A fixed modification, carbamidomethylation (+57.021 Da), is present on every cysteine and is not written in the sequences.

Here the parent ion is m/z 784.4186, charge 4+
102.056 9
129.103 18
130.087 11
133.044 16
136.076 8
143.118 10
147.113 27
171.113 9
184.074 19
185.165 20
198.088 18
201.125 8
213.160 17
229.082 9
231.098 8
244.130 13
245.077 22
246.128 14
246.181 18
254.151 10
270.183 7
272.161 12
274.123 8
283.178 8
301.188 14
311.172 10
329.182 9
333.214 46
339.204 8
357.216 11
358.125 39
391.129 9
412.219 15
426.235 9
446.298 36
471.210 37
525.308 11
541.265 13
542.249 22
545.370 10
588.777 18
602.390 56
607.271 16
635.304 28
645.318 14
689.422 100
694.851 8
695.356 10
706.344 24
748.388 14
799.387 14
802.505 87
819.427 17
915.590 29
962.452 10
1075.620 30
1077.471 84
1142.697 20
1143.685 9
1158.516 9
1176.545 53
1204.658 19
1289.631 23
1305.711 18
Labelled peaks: 689.42 y7, 802.51 y8, 1077.47 b9, 602.39 y6, 1176.55 b10, 333.21 y3, 358.13 b3, 471.21 b4, 446.30 y4, 1075.62 y10, 915.59 y9, 147.11 y1, 1289.63 b11, 542.25 b5, 245.08 int(DE), 185.17 int(VI-CO), 1204.66 y11, 1305.71 y12, 129.10 y1-H2O, 588.78 b10 2+, 246.18 y2, 213.16 int(VI), 133.04 imm(C(cam)), 799.39 b7, 645.32 b11 2+, 246.13 int(CI-CO), 244.13 int(SGV), 272.16 int(LGT), 130.09 y1-NH3, 357.22 int(LSGV), 143.12 int(LG-CO), 695.36 b12 2+ iso1, 254.15 int(LGT-H2O), 311.17 int(AKE-H2O), 962.45 b8, 545.37 y5, 171.11 int(LG), 102.06 imm(E), 391.13 int(TEC), 329.18 int(AKE), 229.08 b2, 136.08 imm(Y), 274.12 int(CI), 231.10 int(TE), 694.85 b12 2+, 201.13 int(LS), 270.18 int(VLG)
Putative peptide: (+42.01)-ADEIAKEYDVIVLGTGLTECILSGVLSVK (99%)
PTMs: acetylation on the N-terminus
Calculated monoisotopic mass: 3133.6468 Da
Precursor error: -0.5 ppm
Cleavages seen: 22 of 28
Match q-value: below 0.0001
Protein match: Rab GDP dissociation inhibitor (NCU05288, Q7S909)
Protein positions: 2-30
Protein's organism: Neurospora crassa
Observed mass: 3133.645 Da
Stretches of unproven order: A1-D2, K6-E7, L13-L17

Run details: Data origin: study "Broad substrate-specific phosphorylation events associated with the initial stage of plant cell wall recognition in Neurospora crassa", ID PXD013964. The analysed material came from Neurospora crassa. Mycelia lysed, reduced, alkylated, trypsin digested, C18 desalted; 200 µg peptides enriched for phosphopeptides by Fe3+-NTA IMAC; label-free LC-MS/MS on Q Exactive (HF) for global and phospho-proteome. Conditions of this sample: strain: FGSC 2489; genotype: wild type; medium: Vogel's salts, pre-grown on 2% sucrose; treatment: D-xylose; dose: 2 mM; time: 2 minute. Proteolysis: trypsin.